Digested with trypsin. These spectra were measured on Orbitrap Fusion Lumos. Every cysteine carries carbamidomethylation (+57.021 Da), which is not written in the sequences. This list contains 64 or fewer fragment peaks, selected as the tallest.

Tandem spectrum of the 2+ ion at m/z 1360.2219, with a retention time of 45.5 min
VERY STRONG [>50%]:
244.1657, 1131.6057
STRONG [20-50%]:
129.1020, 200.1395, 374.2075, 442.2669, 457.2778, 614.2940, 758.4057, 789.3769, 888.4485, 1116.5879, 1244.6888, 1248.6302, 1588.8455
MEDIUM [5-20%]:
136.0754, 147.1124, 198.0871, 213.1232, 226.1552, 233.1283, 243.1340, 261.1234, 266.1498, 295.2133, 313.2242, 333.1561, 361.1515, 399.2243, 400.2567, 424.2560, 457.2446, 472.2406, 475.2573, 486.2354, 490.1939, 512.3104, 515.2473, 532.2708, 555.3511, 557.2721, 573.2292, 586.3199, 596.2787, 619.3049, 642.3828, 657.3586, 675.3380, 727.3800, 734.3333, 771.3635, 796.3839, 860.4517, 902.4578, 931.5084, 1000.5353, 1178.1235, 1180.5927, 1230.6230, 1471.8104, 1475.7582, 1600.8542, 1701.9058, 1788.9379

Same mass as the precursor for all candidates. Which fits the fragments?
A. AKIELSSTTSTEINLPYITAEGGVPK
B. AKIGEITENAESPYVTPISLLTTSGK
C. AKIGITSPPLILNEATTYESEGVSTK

AKIELSSTTSTEINLPYITAEGGVPK, option A.

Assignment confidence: near certain
Annotation: 147.1124 y1, 244.1657 y2, 400.2567 y4, 457.2778 y5, 586.3199 y6, 657.3586 y7, 758.4057 y8, 1131.6057 y11, 1244.6888 y12, 1471.8104 y14, 1600.8542 y15, 1701.9058 y16, 1788.9379 y17, 200.1395 b2, 313.2242 b3, 442.2669 b4, 555.3511 b5, 642.3828 b6, 931.5084 b9, 1248.6302 b12, 1475.7582 b14, 1588.8455 b15, 129.1020 y1-H2O, 226.1552 y2-H2O, 295.2133 b3-H2O, 424.2560 b4-H2O, 1000.5353 b10-H2O, 1230.6230 b12-H2O, 1180.5927 b23-NH3 2+, 233.1283 int PY-CO, 243.1340 int IE, 261.1234 int PY, 374.2075 int LPY, 475.2573 int PYIT, 675.3380 int PYITAE, 136.0754 imm. Y